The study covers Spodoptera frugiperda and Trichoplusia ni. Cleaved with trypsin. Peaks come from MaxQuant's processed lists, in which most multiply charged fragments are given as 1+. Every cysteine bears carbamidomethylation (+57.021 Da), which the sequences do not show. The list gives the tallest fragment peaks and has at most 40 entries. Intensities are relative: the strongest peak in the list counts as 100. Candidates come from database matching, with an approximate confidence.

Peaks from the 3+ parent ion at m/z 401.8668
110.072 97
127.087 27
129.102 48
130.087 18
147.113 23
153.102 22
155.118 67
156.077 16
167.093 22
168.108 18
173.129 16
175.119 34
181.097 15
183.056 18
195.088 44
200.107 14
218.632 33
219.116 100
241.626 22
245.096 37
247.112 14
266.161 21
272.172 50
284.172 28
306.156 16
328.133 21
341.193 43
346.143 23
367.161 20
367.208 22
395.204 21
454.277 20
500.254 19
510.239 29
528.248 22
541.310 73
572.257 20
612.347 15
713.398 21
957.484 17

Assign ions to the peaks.
Imm-H 110.072
y1-H2O 129.102
y1-NH3 130.087
y1 147.113
a2 219.116
b2 247.112
y2-H2O 266.161
y2 284.172
internal PM(ox)T-H2O 328.133
y3 341.193
internal PM(ox)T 346.143
internal SLGH 395.204
y4 454.277
b5-CH4SO 528.248
y5 541.310
y6 612.347
y7 713.398
y9 957.484

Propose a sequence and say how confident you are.
* M(ox)VPM(ox)TASLGHK - 0.99